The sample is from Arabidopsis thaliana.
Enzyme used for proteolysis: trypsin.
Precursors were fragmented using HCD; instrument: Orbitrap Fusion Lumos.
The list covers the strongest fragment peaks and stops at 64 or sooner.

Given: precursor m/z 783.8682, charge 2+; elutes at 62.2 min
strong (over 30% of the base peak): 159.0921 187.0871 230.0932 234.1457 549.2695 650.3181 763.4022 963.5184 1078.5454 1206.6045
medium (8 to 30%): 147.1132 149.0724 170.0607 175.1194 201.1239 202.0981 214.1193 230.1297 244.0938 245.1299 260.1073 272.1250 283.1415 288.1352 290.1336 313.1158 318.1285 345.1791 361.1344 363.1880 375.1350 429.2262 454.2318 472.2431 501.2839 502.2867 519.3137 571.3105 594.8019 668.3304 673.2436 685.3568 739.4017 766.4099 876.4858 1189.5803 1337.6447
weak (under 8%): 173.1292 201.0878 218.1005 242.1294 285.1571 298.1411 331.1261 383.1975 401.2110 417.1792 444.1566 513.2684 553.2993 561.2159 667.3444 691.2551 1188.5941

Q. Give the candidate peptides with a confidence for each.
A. (carb)-WMQDSLITWESK
Match confidence: highly likely, 90%
Runners-up: none in contention

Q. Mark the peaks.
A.
* 147.1132 = y1
* 159.0921 = imm(W)
* 173.1292 = SL-CO internal
* 201.1239 = SL internal
* 202.0981 = a1
* 230.0932 = b1
* 234.1457 = y2
* 244.0938 = QD internal
* 260.1073 = MQ internal
* 288.1352 = TW internal
* 313.1158 = QDS-H2O internal
* 331.1261 = QDS internal
* 345.1791 = y3-H2O
* 361.1344 = b2
* 363.1880 = y3
* 375.1350 = MQD internal
* 417.1792 = TWE internal
* 549.2695 = y4
* 594.8019 = y10-H2O++
* 650.3181 = y5
* 673.2436 = b5-H2O
* 691.2551 = b5
* 763.4022 = y6
* 876.4858 = y7
* 963.5184 = y8
* 1078.5454 = y9
* 1188.5941 = y10-H2O
* 1189.5803 = y10-NH3
* 1206.6045 = y10
* 1337.6447 = y11

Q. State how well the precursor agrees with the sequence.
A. From the calculated m/z, 783.8665, an error of +2.2 ppm follows.